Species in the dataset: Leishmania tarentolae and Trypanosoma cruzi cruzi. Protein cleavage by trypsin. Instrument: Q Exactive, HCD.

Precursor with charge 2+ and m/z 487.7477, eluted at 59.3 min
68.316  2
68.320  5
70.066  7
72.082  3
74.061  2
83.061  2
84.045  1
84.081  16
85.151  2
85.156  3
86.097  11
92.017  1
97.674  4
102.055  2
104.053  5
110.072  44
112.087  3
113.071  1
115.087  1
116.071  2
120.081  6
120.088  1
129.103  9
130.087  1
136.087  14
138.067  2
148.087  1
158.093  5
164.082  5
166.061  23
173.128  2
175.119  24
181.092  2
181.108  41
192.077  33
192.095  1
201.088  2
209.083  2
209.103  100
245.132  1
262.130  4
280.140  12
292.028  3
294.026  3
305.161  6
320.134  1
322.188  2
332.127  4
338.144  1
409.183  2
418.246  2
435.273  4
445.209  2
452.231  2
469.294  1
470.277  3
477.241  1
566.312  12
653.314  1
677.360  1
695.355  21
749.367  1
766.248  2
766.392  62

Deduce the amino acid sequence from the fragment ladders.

The 2+ precursor at m/z 487.7477 corresponds to a neutral mass of 973.481 Da.

Start at 19.018 (water plus a proton) and follow the y series from the C-terminus:
y1 175.119: +156.101 = R
y2 322.188: +147.069 = F
y3 435.273: +113.085 = L/I
y4 566.312: +131.039 = M
y5 695.355: +129.043 = E
y6 766.392: +71.037 = A
The gap from the last y ion to the whole peptide (MH+) is 208.10, which corresponds to a gap that could be A + H

Series: b; read from: N-terminus; start: a proton (1.007):
b2 209.103: +208.096 = a gap that could be A + H
b3 280.140: +71.037 = A
b4 409.183: +129.043 = E
b6 653.314: +244.131 = a gap that could be F + P, or L/I + M
MH+ minus water minus the last b ion: 303.16 = a gap that could be F + R

Result: [208.096 Da]AEMLFR, incomplete where a mass is shown. Mass does not tell L from I, so L stands for either.

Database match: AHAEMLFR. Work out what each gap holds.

The gap of 208.096 is AH, calculated 208.096.
The peptide's calculated mass is 973.480 Da.

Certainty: confident, 99%
Assignments:
84.05,immonium E-18
86.10,immonium L/I
102.06,immonium E
104.05,immonium M
110.07,immonium H
112.09,immonium R-17
120.08,immonium F
158.09,y1-17
175.12,y1
181.11,a2
201.09,AE internal
209.10,b2
245.13,ML internal
262.13,b3-18
280.14,b3
305.16,y2-17
320.13,HAE-18 internal
322.19,y2
332.13,AEM internal
338.14,HAE internal
409.18,b4
418.25,y3-17
435.27,y3
445.21,AEML internal
452.23,y7^2+
566.31,y4
653.31,b6
695.36,y5
749.37,y6-17
766.39,y6